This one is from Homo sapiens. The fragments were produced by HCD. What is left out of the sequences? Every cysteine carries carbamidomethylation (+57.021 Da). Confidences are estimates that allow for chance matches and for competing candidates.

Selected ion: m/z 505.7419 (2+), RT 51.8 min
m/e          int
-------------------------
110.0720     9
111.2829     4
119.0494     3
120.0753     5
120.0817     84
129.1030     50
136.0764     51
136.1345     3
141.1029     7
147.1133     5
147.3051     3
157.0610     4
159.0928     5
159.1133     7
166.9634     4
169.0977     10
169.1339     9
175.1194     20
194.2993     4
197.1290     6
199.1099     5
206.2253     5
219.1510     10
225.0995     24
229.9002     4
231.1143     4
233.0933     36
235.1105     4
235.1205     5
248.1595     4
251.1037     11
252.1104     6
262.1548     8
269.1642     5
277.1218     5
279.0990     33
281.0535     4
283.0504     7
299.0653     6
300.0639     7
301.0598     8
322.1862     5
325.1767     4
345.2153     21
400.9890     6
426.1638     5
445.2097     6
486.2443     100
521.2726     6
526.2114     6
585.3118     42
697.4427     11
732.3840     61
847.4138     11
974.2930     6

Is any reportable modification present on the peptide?
Negative.

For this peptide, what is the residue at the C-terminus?
That is arginine (R).

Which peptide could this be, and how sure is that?
1) YDFVSHSR (confidence 0.99)

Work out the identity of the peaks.
y1+: 175.1194
y2+: 262.1548
y4+: 486.2443
y5+: 585.3118
y6+: 732.3840
y7+: 847.4138
b2+: 279.0990
b3+: 426.1638
y4-NH3++: 235.1105
a2+: 251.1037
SH internal: 225.0995
Imm-H: 110.0720
Imm-F: 120.0817
Imm-Y: 136.0764

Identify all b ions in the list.
b2 and b3.

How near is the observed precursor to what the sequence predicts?
Theoretical m/z = 505.7381, thus error = +7.4 ppm.